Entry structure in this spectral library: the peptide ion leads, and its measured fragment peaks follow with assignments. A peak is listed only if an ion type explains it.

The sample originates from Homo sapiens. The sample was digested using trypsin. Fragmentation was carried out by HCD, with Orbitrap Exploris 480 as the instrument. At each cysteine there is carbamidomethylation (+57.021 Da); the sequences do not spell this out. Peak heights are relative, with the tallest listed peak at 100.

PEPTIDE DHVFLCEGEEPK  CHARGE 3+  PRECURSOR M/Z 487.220
120.080 9 F immonium
129.102 12 y1-H2O
133.042 78 C(cam) immonium
147.112 10 y1
226.153 8 y2-H2O
244.164 78 y2
253.092 31 b2
290.078 11 internal CE
352.160 62 b3
355.195 17 y3-H2O
471.229 9 a4
499.227 100 b4
559.269 81 y5
584.317 14 a5
612.311 62 b5
670.301 26 y6-H2O
688.310 66 y6
772.342 13 b6
848.342 21 y7
P(correct): 99%